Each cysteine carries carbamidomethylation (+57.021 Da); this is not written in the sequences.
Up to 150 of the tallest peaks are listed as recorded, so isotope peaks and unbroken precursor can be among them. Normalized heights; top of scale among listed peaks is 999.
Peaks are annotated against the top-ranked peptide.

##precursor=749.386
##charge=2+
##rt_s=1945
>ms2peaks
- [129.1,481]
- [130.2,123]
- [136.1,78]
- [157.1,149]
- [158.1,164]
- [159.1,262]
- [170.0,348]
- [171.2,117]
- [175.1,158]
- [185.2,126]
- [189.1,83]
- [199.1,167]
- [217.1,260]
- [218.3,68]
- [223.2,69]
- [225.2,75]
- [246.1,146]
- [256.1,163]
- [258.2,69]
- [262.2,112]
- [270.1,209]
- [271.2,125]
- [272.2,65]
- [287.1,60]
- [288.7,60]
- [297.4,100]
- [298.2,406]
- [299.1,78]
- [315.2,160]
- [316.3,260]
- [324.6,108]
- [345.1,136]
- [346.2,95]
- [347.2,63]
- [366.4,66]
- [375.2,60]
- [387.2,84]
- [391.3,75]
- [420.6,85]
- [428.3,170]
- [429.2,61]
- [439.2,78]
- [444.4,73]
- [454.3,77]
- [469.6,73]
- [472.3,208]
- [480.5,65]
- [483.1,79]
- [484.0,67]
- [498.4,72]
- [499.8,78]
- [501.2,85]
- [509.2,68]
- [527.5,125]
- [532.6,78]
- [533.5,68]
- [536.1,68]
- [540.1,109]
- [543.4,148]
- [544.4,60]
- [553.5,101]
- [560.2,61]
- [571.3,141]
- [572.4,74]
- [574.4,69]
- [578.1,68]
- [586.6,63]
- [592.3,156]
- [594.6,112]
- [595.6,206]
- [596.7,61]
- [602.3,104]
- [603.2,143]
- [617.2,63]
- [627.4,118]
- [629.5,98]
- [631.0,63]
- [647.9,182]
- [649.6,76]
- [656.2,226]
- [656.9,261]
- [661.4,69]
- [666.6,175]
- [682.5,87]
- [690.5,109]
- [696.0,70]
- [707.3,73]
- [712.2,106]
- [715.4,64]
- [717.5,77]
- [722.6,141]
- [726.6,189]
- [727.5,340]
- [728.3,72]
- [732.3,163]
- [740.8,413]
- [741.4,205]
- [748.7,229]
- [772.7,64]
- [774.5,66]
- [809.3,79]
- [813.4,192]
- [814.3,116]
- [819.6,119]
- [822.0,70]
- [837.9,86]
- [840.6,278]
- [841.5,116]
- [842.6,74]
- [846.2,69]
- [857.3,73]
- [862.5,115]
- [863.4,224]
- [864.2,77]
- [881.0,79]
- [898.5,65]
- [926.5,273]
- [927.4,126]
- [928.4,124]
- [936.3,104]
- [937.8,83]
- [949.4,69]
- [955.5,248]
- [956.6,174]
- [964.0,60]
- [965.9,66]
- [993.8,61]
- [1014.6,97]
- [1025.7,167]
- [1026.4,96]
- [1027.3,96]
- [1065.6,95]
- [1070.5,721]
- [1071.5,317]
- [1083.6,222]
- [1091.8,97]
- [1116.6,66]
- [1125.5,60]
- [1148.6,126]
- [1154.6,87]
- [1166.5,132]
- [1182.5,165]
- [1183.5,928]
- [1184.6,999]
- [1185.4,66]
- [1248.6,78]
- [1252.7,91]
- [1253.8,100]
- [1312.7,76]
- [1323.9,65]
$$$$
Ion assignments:
175.1,y1
246.1,y2
345.1,y3
726.6,y6
840.6,y7
955.5,y8
1070.5,y9
1183.5,y10
592.3,y10 2+
315.2,b2
428.3,b3
543.4,b4
1252.7,b10
157.1,y1-H2O
158.1,y1-NH3
298.2,b2-NH3
287.1,a2
740.8,p-H2O 2+
429.2,b3 iso1
544.4,b4 iso1
841.5,y7 iso1
956.6,y8 iso1
1071.5,y9 iso1
Leading candidate: WKLDDNMHLVAR
Match confidence: 0.99
Could also be: none
Mods: none
Chemical formula: C66H104N20O18S
Calculated mass: 1496.7558 Da
Matched intensity: 26%
Backbone bonds with an ion: 8 of 11
Residues whose order the peaks leave open: W1-K2, M7-L9

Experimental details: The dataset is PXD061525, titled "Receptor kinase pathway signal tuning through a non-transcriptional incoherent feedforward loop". organism=Arabidopsis thaliana. Anti-GFP immunoprecipitation of MAKR5-GFP, SDS-PAGE, in-gel trypsin digestion (5 lane slices for shotgun, or MAKR5 band for phospho analysis); nano-LC C18 on an Orbitrap Fusion, DDA top speed, HCD, ion-trap MS2. Sample conditions: treatment: mock; material: seedlings; time: 2 h treatment; extract: anti-GFP immunoprecipitate, MAKR5 gel band 60-100 kDa. Protein digestion was performed with trypsin. Tandem mass spectra were obtained on Orbitrap Fusion. Fragments were measured at unit resolution, so match them within 0.5 m/z.